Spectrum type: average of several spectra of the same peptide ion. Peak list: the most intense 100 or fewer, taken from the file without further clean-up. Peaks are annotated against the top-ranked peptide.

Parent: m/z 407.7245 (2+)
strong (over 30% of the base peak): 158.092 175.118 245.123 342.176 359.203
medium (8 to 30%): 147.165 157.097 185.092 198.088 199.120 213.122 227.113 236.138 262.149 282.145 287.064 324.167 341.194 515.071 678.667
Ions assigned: y1 +R at 175.118; y2 +S at 262.149; y3 +P at 359.203; b2 +L(fo)A at 213.122; y1-NH3 at 158.092; y2-NH3 at 245.123; y3-H2O at 341.194; y3-NH3 at 342.176; b3-H2O at 282.145; int GV at 157.097; int PS at 185.092
Proposed peptides: {"L(fo)ASGVPSR": "near certain, 99%"}
Modifications: formylation on L1
Chemical formula: C34H59N11O12
Theoretical neutral mass: 813.4345 Da
Cleavages seen: 4 of 7

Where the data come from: Method used for fragmentation: HCD.